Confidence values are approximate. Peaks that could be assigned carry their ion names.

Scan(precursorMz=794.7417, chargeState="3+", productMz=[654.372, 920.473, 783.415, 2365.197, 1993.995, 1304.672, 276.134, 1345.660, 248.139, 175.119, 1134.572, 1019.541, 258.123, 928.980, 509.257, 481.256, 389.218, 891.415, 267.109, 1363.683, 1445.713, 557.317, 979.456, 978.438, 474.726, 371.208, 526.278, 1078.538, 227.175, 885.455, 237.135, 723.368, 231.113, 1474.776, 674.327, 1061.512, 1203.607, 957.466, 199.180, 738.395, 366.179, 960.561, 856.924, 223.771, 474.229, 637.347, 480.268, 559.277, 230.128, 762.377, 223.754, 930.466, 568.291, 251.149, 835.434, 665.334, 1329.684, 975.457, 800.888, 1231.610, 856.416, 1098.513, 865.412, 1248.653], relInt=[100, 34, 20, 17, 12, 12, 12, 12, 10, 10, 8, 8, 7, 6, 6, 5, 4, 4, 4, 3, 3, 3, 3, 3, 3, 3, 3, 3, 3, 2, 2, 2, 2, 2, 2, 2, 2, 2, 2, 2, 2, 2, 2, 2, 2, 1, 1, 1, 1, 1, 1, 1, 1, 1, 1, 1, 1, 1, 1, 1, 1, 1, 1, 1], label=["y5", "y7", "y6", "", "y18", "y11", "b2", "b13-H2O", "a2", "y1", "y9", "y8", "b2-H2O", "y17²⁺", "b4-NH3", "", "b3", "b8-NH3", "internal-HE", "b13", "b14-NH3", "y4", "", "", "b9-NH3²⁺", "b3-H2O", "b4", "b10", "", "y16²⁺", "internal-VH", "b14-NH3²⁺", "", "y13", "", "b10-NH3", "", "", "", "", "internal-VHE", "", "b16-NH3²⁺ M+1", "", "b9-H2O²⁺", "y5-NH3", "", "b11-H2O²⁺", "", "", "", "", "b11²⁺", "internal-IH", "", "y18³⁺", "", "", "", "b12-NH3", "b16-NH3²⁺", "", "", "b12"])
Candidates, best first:
* QFIHSTGHGIGLDVHEPPWVR (0.99)
PTMs: none | Chemical formula: C109H160N32O29 | Explained intensity: 84% | Bonds covered: 14 of 20 | Taxon: Nitrososphaera viennensis | Observed mass: 2381.203 Da | Residues whose order the peaks leave open: Q1-F2, T6-H8, G9-I10, P18-V20

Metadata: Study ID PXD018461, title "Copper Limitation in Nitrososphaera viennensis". This one is from Nitrososphaera viennensis EN76. The study examines how the soil ammonia-oxidizing archaeon Nitrososphaera viennensis responds to copper limitation induced by the chelator TETA. Transcriptomics compared copper-limited and copper-replete cultures. Proteomics covered only two copper-limited cultures harvested on day 13, with no control proteomes. Conditions of this sample: strain: EN76; material: cells; treatment: copper limitation (TETA chelator); time: 13 days; extract: TRIzol protein extract. Peptides were produced with trypsin as the protease. Run on Q Exactive Plus. Fragment m/z values are singly charged equivalents where a charge could be assigned, and as recorded otherwise.